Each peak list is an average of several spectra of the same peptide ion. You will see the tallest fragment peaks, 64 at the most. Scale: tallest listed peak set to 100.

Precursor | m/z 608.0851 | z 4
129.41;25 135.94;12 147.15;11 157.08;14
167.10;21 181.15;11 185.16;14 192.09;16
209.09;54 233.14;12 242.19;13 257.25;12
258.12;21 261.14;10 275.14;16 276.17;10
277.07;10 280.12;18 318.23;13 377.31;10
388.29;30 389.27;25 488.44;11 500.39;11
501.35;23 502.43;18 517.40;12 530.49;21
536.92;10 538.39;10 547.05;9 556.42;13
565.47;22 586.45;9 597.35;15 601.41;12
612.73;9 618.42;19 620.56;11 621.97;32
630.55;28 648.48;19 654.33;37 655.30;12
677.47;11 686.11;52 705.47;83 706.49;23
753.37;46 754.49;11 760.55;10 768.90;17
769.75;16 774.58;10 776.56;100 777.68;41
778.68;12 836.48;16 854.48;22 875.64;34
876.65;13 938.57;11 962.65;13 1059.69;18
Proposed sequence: AHASTEGVTKFLQPSVAGFLLQK
Certainty: 0.99
Other possibilities: nothing close
Share of listed intensity explained: 64%; Backbone bonds with an ion: 18 of 22; Residues the ladder does not order: A1-H2, S4-E6, K10-F11
Peak labels: 147.15 (y1); 181.15 (a2); 209.09 (b2); 257.25 (y2-H2O); 275.14 (y2); 280.12 (b3); 377.31 (b8 2+ or b11 3+); 388.29 (y3); 501.35 (y4); 530.49 (y10 2+); 556.42 (b11-H2O 2+); 565.47 (b11 2+); 597.35 (b6); 621.97 (b12 2+); 648.48 (y5); 654.33 (b7); 655.30 (b7 M+1); 686.11 (b13 2+); 705.47 (y6); 706.49 (y6 M+1); 753.37 (b8); 754.49 (b8 M+1); 768.90 (b15-H2O 2+); 776.56 (y7); 777.68 (y7 M+1); 854.48 (b9); 875.64 (y8); 876.65 (y8 M+1); 962.65 (y9); 1059.69 (y10)

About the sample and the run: Source species: Zea mays. The peptide ions were fragmented by HCD. MS2 resolution: low (0.5 m/z tolerance).